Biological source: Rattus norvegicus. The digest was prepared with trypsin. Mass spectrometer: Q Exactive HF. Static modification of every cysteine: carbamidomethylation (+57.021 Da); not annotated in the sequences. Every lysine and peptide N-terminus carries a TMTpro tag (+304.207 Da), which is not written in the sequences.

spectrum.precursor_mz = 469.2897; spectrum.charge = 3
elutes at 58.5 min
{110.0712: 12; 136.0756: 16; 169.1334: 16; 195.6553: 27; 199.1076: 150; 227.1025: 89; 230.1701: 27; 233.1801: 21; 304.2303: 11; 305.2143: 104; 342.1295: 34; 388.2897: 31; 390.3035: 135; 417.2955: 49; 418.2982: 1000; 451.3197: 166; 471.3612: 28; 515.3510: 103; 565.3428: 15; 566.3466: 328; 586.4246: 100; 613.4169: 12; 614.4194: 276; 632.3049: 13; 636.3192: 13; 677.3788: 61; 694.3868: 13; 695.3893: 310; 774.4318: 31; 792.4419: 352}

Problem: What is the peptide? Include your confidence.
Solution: IPVPEDK
Estimated confidence: firm
Other contenders: n/a

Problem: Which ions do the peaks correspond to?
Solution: int. PE-CO (199.1076), int. PE (227.1025), cleaved tag (305.2143), int. PED (342.1295), a(1) (390.3035), b(1) (418.2982), y(1) (451.3197), b(2) (515.3510), y(2) (566.3466), a(3) (586.4246), b(3) (614.4194), y(3)-H2O (677.3788), y(3) (695.3893), y(4)-H2O (774.4318), y(4) (792.4419)

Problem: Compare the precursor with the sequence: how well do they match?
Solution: The calculated value is m/z 469.2897, and the resulting error is -0.1 ppm.

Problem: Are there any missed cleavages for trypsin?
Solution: Zero missed sites.